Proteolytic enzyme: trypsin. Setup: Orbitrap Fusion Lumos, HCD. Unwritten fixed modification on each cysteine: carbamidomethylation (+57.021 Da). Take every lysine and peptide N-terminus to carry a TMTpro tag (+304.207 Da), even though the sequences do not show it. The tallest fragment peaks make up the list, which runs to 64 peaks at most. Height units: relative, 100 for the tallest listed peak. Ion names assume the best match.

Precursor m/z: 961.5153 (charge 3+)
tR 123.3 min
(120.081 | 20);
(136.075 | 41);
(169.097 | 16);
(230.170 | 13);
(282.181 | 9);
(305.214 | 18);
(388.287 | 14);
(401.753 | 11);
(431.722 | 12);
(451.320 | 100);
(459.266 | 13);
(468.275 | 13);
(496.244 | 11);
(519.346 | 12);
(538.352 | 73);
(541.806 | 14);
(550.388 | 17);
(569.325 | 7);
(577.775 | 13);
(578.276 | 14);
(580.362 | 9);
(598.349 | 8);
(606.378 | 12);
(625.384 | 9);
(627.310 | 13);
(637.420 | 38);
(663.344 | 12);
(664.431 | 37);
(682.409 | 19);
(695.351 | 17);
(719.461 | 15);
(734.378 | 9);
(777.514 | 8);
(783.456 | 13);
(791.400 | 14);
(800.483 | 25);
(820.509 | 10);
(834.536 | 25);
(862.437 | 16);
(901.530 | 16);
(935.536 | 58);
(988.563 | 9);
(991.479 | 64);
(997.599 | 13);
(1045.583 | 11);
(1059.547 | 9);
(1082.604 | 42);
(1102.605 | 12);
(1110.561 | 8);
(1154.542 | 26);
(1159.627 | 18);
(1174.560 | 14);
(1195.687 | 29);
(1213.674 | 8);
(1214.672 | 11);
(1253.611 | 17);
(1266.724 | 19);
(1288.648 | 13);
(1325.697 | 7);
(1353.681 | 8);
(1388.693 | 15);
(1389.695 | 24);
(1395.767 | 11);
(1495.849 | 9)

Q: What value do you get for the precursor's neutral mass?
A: Subtract 1.00728 from the m/z and multiply the result by 3: 2881.524 Da.

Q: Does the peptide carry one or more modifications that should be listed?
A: Affirmative: oxidation on M5.

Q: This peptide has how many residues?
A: Its length is 20 residues.

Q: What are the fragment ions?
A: 451.320 = y1, 550.388 = y2, 664.431 = y3, 777.514 = y4, 834.536 = y5, 997.599 = y6, 1213.674 = y8, 734.378 = y17+++, 468.275 = b1, 569.325 = b2, 682.409 = b3, 783.456 = b4, 1174.560 = b7, 1388.693 = b9, 1110.561 = b7-CH4SO, 282.181 = PAL internal, 136.075 = immonium Y, 305.214 = whole tag, 1214.672 = y8 iso1, 1389.695 = b9 iso1

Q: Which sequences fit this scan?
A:
1) YTLTM[Oxidation]EDLTPALSEYGINVK, probability 99%